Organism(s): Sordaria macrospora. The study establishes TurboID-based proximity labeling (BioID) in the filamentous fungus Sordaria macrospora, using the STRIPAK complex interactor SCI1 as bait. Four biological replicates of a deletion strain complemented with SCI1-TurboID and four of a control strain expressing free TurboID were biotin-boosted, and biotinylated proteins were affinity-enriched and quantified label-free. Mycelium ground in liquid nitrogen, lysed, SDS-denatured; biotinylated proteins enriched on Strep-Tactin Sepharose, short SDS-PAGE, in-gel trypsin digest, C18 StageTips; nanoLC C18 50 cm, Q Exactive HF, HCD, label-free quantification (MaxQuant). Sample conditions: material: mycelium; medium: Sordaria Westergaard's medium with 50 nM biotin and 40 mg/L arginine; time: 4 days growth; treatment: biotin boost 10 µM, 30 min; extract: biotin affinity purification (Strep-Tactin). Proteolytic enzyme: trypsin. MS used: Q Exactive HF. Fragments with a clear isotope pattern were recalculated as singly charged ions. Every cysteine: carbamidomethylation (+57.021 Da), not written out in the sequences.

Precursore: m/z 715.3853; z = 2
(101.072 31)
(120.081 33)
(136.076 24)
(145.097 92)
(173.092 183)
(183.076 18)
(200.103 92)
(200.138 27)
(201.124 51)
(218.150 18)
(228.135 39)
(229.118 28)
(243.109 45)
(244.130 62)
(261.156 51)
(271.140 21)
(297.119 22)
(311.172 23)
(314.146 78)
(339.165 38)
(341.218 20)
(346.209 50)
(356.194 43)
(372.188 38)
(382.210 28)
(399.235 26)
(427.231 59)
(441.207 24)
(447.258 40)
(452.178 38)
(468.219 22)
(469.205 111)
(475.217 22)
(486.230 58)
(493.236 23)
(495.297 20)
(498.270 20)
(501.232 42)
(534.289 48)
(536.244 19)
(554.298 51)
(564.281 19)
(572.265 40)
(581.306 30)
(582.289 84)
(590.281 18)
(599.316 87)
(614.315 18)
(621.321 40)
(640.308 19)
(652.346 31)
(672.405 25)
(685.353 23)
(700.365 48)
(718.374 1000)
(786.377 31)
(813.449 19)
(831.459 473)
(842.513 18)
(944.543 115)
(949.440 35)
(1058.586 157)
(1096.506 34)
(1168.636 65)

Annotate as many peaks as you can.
{"y2": 218.150, "y4": 346.209, "y5": 447.258, "y6": 534.289, "y7": 621.321, "y8": 718.374, "y9": 831.459, "y10": 944.543, "y11": 1058.586, "b2": 173.092, "b3": 244.130, "b4": 372.188, "b5": 486.230, "b6": 599.316, "y2-H2O": 200.138, "y2-NH3": 201.124, "y8-H2O": 700.365, "y9-H2O": 813.449, "y12-H2O": 1168.636, "b5-H2O": 468.219, "b5-NH3": 469.205, "b6-H2O": 581.306, "b6-NH3": 582.289, "a2": 145.097, "internal AQ": 200.103, "internal NI": 228.135, "internal QN": 243.109, "internal AAQ": 271.140, "internal AQN": 314.146, "internal NII": 341.218, "internal QNI": 356.194, "internal AQNI": 427.231, "internal PSSTGA": 501.232, "imm. Q": 101.072}

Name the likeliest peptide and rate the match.
- TAAQNIIPSSTGAAK (prob. 99%)

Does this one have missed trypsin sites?
Missed sites: 0.

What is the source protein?
Glyceraldehyde-3-phosphate dehydrogenase (GPD, Q8WZN0), residues 200 to 214.

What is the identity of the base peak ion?
The ion y8 accounts for m/z 718.374: the last 8 residues (PSSTGAAK), charge 1+.